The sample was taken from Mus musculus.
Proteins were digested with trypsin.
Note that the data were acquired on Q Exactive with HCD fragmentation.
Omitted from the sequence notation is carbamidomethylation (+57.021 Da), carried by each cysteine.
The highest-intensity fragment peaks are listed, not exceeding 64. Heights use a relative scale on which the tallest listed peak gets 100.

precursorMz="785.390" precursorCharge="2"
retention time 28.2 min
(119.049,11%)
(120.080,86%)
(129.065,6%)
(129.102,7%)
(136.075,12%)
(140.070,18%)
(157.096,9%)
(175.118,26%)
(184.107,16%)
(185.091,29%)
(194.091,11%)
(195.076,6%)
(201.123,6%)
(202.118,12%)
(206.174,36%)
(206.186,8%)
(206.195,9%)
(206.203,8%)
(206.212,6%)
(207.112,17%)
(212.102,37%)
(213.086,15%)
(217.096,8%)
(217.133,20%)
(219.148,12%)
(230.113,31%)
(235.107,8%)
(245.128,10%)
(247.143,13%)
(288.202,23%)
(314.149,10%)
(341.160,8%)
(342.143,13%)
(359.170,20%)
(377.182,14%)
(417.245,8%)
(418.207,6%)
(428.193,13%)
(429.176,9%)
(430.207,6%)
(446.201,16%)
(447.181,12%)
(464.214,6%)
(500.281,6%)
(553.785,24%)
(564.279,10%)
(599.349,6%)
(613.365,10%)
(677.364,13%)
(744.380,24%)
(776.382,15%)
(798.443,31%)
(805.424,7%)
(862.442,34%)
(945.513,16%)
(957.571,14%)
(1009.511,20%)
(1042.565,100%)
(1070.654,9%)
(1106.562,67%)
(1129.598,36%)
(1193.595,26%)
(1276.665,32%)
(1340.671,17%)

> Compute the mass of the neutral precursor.
1568.765 Da, the result of (m/z minus 1.00728) times 2.

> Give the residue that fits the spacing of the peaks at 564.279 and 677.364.
With a residue mass of 113.084, leucine or isoleucine (L/I) matches the gap of 113.085.

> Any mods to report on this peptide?
Yes, namely oxidation on M10.

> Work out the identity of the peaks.
| m/z | ion |
|---|---|
| 175.118 | y1 |
| 288.202 | y2 |
| 417.245 | y3 |
| 564.279 | y4 |
| 677.364 | y5 |
| 805.424 | y6 |
| 862.442 | y7 |
| 1009.511 | y8 |
| 1106.562 | y9 |
| 553.785 | y9(2+) |
| 1193.595 | y10 |
| 1340.671 | y11 |
| 230.113 | b2 |
| 377.182 | b3 |
| 464.214 | b4 |
| 500.281 | y4-64 |
| 613.365 | y5-64 |
| 798.443 | y7-64 |
| 945.513 | y8-64 |
| 1042.565 | y9-64 |
| 1129.598 | y10-64 |
| 1276.665 | y11-64 |
| 212.102 | b2-18 |
| 213.086 | b2-17 |
| 359.170 | b3-18 |
| 446.201 | b4-18 |
| 447.181 | b4-17 |
| 202.118 | a2 |
| 776.382 | parent-18(2+) |
| 157.096 | internal SP-28 |
| 185.091 | internal SP |
| 207.112 | internal FS-28 |
| 217.096 | internal FS-18 |
| 217.133 | internal PF-28 |
| 235.107 | internal FS |
| 245.128 | internal PF |
| 430.207 | internal PFGQ |
| 120.080 | imm. F |

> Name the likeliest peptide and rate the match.
QTFSPFGQIM[+15.9949]EIR, 99%

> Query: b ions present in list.
b2, b3 and b4.

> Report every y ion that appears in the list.
y1, y2, y3, y4, y5, y6, y7, y8, y9, y10 and y11.